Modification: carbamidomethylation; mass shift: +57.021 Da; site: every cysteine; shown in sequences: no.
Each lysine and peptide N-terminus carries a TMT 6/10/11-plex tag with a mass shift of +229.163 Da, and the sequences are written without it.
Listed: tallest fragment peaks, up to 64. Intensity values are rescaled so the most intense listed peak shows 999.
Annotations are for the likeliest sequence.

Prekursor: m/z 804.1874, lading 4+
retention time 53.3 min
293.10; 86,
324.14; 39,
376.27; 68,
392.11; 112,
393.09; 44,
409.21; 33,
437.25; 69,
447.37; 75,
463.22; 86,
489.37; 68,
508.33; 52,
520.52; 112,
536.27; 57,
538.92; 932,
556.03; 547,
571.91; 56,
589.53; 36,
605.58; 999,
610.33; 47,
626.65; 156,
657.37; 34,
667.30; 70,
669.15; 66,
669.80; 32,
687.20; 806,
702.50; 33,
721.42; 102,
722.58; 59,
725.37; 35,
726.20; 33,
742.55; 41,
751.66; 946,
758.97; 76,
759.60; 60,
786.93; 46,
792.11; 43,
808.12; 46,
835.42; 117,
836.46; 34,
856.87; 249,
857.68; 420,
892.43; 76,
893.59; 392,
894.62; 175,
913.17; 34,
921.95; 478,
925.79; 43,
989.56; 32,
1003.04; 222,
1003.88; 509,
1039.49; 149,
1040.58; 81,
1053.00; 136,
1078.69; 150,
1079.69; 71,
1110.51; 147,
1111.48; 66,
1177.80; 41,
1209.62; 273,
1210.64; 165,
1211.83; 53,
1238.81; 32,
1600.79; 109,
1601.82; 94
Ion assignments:
b9++	605.58
b11++	751.66
y13+++	538.92
b8++	556.03
y15++	921.95
y6+	893.59
b9+	1209.62
y14++	856.87
y16++	1003.04
y6+ 13C	894.62
b9+ 13C	1210.64
y8+	1078.69
b7+	1039.49
b8+	1110.51
y17++	1053.00
b5+	835.42
b7++	520.52
b12+	1600.79
b12+ 13C	1601.82
b7+ 13C	1040.58
y12++	758.97
b6+	892.43
y6++	447.37
y8+ 13C	1079.69
y1+	376.27
y2+	489.37
b8+ 13C	1111.48
y9+	1177.80
y9++	589.53
b5+ 13C	836.46
Leading candidate: DM[Oxidation]ETIGFAVYEVPPELVGQPAVHLK (99%)
Chemical formula: C142[13C]8H235N31[15N]2O42S | Precursor mass error: +0.2 ppm | Share of listed intensity explained: 67% | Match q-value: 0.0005 | From protein: Calpain-1 catalytic subunit (CAPN1, P07384) | Position in protein: 437-461 | Organism: Homo sapiens | Order taken from the database: D1-I5, P14-L16, G18-Q19, P20-H23

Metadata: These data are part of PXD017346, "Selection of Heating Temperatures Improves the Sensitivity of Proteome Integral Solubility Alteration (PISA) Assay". The material is from Homo sapiens. Proteins were proteolysed with trypsin. Mass spectrometer Orbitrap Fusion, fragmentation CID. The fragment scans are low resolution (about ±0.5 m/z).